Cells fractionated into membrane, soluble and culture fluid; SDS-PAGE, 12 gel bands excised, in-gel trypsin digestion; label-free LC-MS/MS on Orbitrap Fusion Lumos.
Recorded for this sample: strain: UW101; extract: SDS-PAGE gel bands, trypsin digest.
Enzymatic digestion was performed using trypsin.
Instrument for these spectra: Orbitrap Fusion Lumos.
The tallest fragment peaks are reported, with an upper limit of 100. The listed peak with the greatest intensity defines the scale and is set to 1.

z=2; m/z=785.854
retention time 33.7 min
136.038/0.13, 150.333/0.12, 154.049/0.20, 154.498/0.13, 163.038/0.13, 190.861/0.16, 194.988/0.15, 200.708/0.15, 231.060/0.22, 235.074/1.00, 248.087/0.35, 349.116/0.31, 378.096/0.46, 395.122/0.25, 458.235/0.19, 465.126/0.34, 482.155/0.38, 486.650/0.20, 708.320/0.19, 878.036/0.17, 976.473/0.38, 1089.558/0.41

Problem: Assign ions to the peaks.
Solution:
231.060  y2-17
235.074  internal SM[Oxidation]
248.087  y2
349.116  internal SM[Oxidation]N
378.096  y3-17
395.122  y3
458.235  b4
465.126  y4-17
482.155  y4
708.320  y6
976.473  b8
1089.558  b9

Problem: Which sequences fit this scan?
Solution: TKNNEEFLISM[Oxidation]ND
Confidence in the match: 0.99